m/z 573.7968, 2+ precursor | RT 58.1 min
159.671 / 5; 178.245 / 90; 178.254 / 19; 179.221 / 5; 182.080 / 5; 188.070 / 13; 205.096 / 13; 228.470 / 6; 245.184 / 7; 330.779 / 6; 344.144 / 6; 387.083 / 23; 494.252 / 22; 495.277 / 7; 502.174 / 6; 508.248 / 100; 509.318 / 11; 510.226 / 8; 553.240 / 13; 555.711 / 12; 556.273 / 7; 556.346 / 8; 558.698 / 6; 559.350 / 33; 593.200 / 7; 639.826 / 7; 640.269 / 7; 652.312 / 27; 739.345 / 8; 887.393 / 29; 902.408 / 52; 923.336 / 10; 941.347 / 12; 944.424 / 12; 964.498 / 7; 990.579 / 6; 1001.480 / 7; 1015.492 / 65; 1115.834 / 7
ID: KYNM[Oxidation]VSYLL (almost certain, 99%)
Modified residues: oxidation on M4 | Molecular formula: C53H83N11O15S | Share of listed intensity explained: 40% | Bond coverage: 5 of 8 | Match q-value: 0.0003 | Protein: Glycerol-3-phosphate acyltransferase 3 (GPAT3, Q53EU6) | Location: 346-354 | Organism: Homo sapiens | Neutral mass: 1145.579 Da
Assignments: 508.248 b8²⁺, 1015.492 b8, 902.408 b7, 652.312 b5, 553.240 b4, 739.345 b6, 495.277 y4, 245.184 y2

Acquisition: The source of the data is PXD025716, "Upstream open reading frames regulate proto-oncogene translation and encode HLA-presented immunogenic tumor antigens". Sample organism: Homo sapiens. Sample conditions: material: CD34-enriched hematopoietic progenitor cells from mobilized blood; clinical group: benign (no hematological malignancy); extract: HLA class I peptides (W6/32 immunoaffinity); method: nano-LC-MS/MS, Orbitrap Fusion Lumos, CID, positive. The workflow contained no protease digestion step. Fragmentation type: CID.